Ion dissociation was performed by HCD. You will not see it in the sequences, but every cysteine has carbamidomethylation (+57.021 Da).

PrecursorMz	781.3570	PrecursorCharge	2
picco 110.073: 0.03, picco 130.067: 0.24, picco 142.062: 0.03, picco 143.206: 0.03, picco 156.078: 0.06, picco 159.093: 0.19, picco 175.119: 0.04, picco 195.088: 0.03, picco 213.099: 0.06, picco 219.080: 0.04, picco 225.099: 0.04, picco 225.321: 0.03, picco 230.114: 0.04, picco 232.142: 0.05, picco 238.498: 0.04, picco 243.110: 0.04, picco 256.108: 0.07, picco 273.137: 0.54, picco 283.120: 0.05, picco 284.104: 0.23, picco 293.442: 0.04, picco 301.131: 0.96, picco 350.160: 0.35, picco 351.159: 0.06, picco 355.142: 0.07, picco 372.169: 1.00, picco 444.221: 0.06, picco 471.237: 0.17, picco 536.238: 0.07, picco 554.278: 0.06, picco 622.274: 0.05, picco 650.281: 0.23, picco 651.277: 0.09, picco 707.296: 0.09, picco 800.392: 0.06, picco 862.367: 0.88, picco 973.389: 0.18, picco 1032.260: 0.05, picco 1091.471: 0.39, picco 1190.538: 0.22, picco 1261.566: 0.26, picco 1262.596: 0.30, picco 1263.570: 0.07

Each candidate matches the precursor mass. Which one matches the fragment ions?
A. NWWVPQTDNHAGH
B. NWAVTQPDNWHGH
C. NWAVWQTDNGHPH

Select B (NWAVTQPDNWHGH). Counting the matched b and y ions gives 4 for A, 12 for B and 7 for C.

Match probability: 99%
Identified fragments: b3 = 372.17, b2 = 301.13, y7 = 862.37, a2 = 273.14, y9 = 1091.47, y3 = 350.16, y11 = 1261.57, b2-NH3 = 284.10, y5 = 650.28, y10 = 1190.54, W immonium = 159.09, y8-NH3 = 973.39, b4 = 471.24, internal PDNWHG = 707.30, y4 = 536.24, b3-NH3 = 355.14, b5-H2O = 554.28, y2 = 213.10, y1 = 156.08, b2-H2O = 283.12, internal TQ = 230.11, H immonium = 110.07, y2-H2O = 195.09